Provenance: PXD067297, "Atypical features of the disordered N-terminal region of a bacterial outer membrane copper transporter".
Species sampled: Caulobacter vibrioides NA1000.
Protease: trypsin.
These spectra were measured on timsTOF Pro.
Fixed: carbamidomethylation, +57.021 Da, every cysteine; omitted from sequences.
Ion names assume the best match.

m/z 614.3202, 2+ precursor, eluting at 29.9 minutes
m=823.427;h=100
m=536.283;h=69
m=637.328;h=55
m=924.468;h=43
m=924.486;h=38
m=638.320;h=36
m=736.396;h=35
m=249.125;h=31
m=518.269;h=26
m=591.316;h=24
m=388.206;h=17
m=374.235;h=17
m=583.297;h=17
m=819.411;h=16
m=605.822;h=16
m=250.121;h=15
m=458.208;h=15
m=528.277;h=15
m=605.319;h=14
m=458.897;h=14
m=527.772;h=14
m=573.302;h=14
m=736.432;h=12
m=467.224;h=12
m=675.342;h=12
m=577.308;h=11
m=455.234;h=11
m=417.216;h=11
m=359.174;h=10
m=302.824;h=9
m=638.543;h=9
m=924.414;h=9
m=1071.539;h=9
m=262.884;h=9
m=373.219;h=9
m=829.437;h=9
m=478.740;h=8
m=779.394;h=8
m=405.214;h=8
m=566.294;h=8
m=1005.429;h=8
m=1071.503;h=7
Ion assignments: {"373.219": "y3 +TPR", "536.283": "y4 +Y", "637.328": "y5 +T", "736.396": "y6 +V", "823.427": "y7 +S", "924.486": "y8 +T", "1071.539": "y9 +F", "405.214": "b4", "591.316": "b6 +SV", "518.269": "y4-H2O", "527.772": "y9-NH3²⁺", "577.308": "y10-NH3²⁺", "573.302": "b6-H2O", "605.319": "p-H2O²⁺", "528.277": "y9-NH3²⁺ 13C", "605.822": "p-H2O²⁺ 13C"}
Likeliest peptide: GVFTSVTYTPR, 99%
Modifications: none; Monoisotopic mass: 1226.6295 Da; Precursor mass error: -3.0 ppm; Bond coverage: 7 of 10; Source protein: TonB-dependent receptor (CCNA_00028, A0A0H3C5S7); Protein positions: 505-515; Organism: Caulobacter vibrioides; Measured neutral mass: 1226.626 Da; Specificity: one end was not made by the enzyme; Order not shown by the fragments: G1-V2, T9-R11